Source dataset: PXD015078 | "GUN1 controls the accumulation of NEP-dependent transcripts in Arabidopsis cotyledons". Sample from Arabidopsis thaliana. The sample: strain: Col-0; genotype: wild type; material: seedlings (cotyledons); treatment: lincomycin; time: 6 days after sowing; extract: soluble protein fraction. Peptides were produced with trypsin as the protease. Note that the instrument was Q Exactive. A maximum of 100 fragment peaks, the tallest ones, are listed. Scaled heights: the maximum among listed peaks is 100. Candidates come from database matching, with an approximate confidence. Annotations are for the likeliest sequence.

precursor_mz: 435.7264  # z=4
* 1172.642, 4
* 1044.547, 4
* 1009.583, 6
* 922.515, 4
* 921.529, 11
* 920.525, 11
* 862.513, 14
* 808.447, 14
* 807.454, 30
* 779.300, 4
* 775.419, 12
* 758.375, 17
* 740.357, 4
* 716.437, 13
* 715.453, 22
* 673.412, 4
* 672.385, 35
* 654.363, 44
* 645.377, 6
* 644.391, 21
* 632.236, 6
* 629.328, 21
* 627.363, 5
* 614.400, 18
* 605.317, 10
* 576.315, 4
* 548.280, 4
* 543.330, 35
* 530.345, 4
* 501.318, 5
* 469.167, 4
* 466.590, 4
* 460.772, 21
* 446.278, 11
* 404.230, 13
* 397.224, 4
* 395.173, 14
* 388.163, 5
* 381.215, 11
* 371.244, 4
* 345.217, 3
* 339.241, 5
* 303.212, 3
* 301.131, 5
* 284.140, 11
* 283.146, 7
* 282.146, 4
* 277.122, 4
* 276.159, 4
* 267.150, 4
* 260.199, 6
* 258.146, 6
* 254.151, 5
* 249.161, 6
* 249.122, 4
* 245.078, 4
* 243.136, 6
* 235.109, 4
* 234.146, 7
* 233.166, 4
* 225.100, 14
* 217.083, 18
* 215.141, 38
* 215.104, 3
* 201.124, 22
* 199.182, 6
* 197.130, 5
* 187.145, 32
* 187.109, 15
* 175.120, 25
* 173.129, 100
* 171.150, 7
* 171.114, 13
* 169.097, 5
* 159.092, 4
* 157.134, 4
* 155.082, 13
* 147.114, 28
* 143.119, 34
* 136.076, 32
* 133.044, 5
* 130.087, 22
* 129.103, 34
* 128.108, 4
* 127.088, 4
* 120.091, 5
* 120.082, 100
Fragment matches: 120.08 [immonium F] | 129.10 [y1-H2O] | 130.09 [y1-NH3] | 136.08 [immonium Y] | 147.11 [y1] | 187.11 [a2] | 215.10 [b2] | 345.22 [y3] | 371.24 [internal-TLR] | 388.16 [internal-SHY] | 469.17 [internal-DESH] | 501.32 [y4] | 614.40 [y5] | 715.45 [y6] | 862.51 [y7] | 1009.58 [y8] | 1172.64 [y9]
Candidate peptides:
- VDESHYFFTLRPTK: 0.99
Modifications: none
Elemental formula: C81H118N20O23
Precursor error: +4.9 ppm
Share of listed intensity explained: 27%
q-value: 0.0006
Precursor neutral mass: 1738.876 Da
Residues the ladder does not order: V1-D2, E3-H5, P12-T13